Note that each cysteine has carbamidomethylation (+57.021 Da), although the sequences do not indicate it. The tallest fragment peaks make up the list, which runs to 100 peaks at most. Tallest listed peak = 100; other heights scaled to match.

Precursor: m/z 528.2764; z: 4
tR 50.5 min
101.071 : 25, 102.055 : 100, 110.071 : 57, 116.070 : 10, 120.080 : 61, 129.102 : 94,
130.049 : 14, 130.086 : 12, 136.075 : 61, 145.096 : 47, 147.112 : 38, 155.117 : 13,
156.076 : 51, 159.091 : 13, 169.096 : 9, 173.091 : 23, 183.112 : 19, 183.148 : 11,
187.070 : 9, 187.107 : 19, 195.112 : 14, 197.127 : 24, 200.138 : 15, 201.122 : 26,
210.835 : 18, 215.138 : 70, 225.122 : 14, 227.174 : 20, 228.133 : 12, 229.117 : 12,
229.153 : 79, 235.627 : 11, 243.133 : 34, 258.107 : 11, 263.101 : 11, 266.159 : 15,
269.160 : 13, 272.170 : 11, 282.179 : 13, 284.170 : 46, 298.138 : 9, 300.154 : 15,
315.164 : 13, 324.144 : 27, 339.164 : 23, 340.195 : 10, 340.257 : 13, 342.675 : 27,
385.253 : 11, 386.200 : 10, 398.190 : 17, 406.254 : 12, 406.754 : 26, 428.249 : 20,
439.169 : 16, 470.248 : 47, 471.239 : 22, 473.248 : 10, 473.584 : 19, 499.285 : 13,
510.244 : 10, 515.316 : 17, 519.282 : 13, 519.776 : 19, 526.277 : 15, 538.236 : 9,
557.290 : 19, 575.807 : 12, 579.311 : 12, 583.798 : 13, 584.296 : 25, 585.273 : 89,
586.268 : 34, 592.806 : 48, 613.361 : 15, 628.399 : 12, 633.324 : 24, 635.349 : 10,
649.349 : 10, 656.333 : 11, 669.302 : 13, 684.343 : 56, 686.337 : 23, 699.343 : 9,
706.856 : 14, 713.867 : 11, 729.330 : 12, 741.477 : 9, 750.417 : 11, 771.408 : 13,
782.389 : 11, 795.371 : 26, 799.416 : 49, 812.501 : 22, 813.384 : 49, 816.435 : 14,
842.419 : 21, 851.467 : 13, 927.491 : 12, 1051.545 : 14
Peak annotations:
ion	m/z
y1 +K	147.112
y2 +H	284.170
y3 +W	470.248
y3^2	235.627
y4 +D	585.273
y5 +V	684.343
y5^2	342.675
y6 +E	813.384
y10^2	656.333
b2 +KA	200.138
b3 +D	315.164
b4 +L	428.249
b5 +E	557.290
b6 +E	686.337
b7 +L	799.416
b10^2 +KQE	592.806
b11^2 +L	649.349
b12^2 +E	713.867
y1-H2O	129.102
y1-NH3	130.086
y2-H2O	266.159
y6-H2O	795.371
y6-H2O^2	398.190
b2-NH3	183.112
b3-NH3	298.138
b6-NH3	669.302
b7-NH3	782.389
b9-H2O^2	519.282
b9-NH3^2	519.776
b10-H2O^2	583.798
b10-NH3^2	584.296
internal ADL	300.154
internal KQE	386.200
internal DWH	439.169
internal ELEV	471.239
internal ELKQ	499.285
internal VDWH	538.236
imm Q	101.071
imm E	102.055
imm H	110.071
imm W	159.091
Matches:
1) KADLEELKQELEVDWHK	0.99
Chemical formula: C94H148N24O31; Calculated mass: 2109.0742 Da; Share of listed intensity explained: 49%; Backbone bonds with an ion: 13 of 16; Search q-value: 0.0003; Protein match: Sodium/potassium-transporting ATPase subunit alpha (LOC116297980, A0A6P8IAD9); Neutral mass: 2109.076 Da

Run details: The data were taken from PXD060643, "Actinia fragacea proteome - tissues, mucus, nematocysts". Organism(s): Actinia fragacea. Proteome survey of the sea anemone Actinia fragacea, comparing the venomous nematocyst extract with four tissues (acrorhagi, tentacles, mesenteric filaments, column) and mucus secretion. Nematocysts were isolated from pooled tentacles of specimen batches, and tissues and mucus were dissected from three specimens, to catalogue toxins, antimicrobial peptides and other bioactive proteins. Experimental condition: extract: SDT buffer protein extract, trypsin digest. Enzyme used for proteolysis: trypsin. Tandem mass spectra were obtained on Q Exactive HF.